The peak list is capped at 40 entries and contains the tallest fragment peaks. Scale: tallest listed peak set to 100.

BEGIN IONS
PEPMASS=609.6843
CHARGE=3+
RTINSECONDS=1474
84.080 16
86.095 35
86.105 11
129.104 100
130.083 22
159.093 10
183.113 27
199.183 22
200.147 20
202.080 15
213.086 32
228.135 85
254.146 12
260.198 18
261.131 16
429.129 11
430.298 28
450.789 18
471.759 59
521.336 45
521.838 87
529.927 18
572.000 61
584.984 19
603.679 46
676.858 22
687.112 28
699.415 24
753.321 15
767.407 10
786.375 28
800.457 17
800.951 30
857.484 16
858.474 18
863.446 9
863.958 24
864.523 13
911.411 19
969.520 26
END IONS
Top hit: LNWKEDAAKDLLLGLK [probable]
PTMs: none | Molecular formula: C84H139N21O24 | Calculated mass: 1826.0302 Da | Precursor mass error: +0.5 ppm | Explained intensity: 44% | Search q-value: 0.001 | Neutral mass: 1826.031 Da | Order not fixed by the main ion series: W3-D6, A7-L12, L13-G14, L15-K16
Assigned peaks:
  84.08 imm. K-NH3
  86.10 imm. L/I
  129.10 y1-H2O
  159.09 imm. W
  228.14 b2
  260.20 y2
  430.30 y4
  521.34 y10^2
  603.68 parent-H2O^3
  786.38 b6
  800.46 y14^2
  800.95 y14^2 iso1
  857.48 y15^2
  911.41 b8-NH3

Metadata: Digestion enzyme: trypsin. Peptide fragmentation: CID.